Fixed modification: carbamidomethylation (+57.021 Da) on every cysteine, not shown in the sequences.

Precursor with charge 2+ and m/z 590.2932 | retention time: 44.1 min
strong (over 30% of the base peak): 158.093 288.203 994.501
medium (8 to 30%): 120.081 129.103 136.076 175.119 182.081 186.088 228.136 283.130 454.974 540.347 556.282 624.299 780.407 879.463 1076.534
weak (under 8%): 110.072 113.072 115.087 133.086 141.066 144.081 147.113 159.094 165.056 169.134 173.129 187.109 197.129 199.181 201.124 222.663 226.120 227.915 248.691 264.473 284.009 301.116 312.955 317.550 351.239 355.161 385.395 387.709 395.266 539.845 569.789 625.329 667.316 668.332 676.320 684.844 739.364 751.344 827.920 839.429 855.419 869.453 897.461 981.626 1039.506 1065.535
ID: NADVRPPFTY
Confidence: confident, 99%
Molecular formula: C54H78N14O16
Calculated monoisotopic mass: 1178.5720 Da
Precursor error: -0.1 ppm
Matched intensity: 40%
Fragment ions: 182.081 = y1, 283.130 = y2, 624.299 = y5, 780.407 = y6, 879.463 = y7, 994.501 = y8, 1065.535 = y9, 186.088 = b2, 301.116 = b3, 556.282 = b5, 897.461 = b8, 158.093 = a2, 120.081 = Imm-F, 136.076 = Imm-Y, 159.094 = a2 isotope

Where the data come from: This one is from Homo sapiens. Spectra were acquired by HCD fragmentation.